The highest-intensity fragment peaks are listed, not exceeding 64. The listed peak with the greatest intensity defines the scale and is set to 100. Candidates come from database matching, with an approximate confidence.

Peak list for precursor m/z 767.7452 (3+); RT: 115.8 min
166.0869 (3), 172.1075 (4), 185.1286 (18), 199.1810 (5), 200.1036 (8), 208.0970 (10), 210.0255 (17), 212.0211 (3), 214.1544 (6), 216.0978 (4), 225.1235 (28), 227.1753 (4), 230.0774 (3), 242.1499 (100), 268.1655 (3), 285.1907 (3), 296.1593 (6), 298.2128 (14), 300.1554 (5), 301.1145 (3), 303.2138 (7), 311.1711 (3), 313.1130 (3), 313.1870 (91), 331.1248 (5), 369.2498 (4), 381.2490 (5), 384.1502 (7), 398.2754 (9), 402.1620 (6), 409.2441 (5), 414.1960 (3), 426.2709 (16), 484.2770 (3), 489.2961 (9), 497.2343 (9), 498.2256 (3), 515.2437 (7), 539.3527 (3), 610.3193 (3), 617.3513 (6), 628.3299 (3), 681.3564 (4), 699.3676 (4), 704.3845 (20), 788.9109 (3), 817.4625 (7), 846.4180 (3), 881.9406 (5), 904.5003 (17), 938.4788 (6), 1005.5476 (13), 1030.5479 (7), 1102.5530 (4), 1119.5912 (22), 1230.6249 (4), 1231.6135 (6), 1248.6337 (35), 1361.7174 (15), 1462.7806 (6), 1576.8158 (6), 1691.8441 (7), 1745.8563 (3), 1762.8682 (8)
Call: IQAIIADNTIENTSLSQWRK
Posterior probability: 99%
Elemental formula: C100H165N29O33 | Calculated monoisotopic mass: 2300.2125 Da | Precursor mass error: +0.6 ppm | Cleavages seen: 17 of 19 | Protein match: Uncharacterized protein (LtaPh_3634500, A0A640KUI5) | Residues: 143-162 | Organism: Leishmania tarentolae | Measured neutral mass: 2300.214 Da | Order taken from the database: I1-Q2, R19-K20
Interpreted peaks:
303.2138: y2
489.2961: y3
617.3513: y4
704.3845: y5
817.4625: y6
409.2441: y6(2+)
904.5003: y7
1005.5476: y8
1119.5912: y9
1248.6337: y10
1361.7174: y11
681.3564: y11(2+)
1462.7806: y12
1576.8158: y13
788.9109: y13(2+)
1691.8441: y14
846.4180: y14(2+)
1762.8682: y15
881.9406: y15(2+)
938.4788: y16(2+)
1030.5479: y18(2+)
242.1499: b2
313.1870: b3
426.2709: b4
539.3527: b5
1102.5530: y9-NH3
1230.6249: y10-H2O
1231.6135: y10-NH3
1745.8563: y15-NH3
225.1235: b2-NH3
296.1593: b3-NH3
214.1544: a2
285.1907: a3
398.2754: a4
172.1075: internal-QA-CO
185.1286: internal-AI
199.1810: internal-II-CO
200.1036: internal-QA
216.0978: internal-NT
227.1753: internal-II
230.0774: internal-DN
298.2128: internal-AII
300.1554: internal-IAD
301.1145: internal-ADN
313.1130: internal-DNT-H2O
331.1248: internal-DNT
369.2498: internal-AIIA
402.1620: internal-ADNT
414.1960: internal-IADN

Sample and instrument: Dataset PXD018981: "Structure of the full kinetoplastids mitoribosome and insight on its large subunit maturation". Organisms in this study: Leishmania tarentolae and Trypanosoma cruzi cruzi. The sample was digested using trypsin. Acquired on Q Exactive.